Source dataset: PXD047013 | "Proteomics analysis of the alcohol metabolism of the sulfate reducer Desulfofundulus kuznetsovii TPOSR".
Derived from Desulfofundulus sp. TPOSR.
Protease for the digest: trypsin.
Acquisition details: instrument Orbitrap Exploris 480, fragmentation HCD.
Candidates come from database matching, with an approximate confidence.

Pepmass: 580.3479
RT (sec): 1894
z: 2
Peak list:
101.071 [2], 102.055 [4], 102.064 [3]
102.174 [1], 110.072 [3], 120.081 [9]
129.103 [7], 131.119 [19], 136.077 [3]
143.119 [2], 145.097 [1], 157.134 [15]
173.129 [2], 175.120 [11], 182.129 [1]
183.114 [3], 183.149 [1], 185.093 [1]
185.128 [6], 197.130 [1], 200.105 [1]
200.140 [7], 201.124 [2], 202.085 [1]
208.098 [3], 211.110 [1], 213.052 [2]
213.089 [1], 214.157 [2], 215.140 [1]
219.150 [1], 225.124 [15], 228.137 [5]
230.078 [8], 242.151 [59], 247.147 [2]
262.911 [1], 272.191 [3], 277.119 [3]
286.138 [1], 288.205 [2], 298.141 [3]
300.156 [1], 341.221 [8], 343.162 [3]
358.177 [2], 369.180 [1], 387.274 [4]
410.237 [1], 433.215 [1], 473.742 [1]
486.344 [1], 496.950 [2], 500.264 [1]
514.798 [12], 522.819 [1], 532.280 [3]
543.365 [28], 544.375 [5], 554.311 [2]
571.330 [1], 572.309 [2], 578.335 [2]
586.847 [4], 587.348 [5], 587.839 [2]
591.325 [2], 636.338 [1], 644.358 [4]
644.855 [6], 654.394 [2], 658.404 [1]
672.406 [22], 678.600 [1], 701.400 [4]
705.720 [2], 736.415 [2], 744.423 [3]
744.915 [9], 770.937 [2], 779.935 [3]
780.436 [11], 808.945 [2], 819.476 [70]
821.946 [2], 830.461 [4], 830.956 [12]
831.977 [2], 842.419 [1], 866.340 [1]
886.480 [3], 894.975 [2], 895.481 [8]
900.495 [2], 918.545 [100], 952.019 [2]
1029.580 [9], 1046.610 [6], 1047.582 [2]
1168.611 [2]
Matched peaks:
y1: 175.12
y2: 288.21
y3: 387.27
y4: 486.34
y5: 543.37
y6: 672.41
y7: 819.48
y7^2: 410.24
y8: 918.55
y9: 1046.61
b2: 242.15
b3: 341.22
y6-H2O: 654.39
y9-NH3: 1029.58
y9-H2O^2: 514.80
b2-NH3: 225.12
a2: 214.16
QV-CO internal: 200.14
VF-CO internal: 219.15
QV internal: 228.14
VF internal: 247.15
FE internal: 277.12
Imm-Q: 101.07
Imm-E: 102.06
Imm-F: 120.08
Match: IQVFEGVVIR
Confidence: almost certain, 99%
Modified residues: none
Molecular formula: C54H90N14O14
Monoisotopic mass: 1158.6761 Da
Matched intensity: 62%
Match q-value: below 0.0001
Precursor neutral mass: 1158.681 Da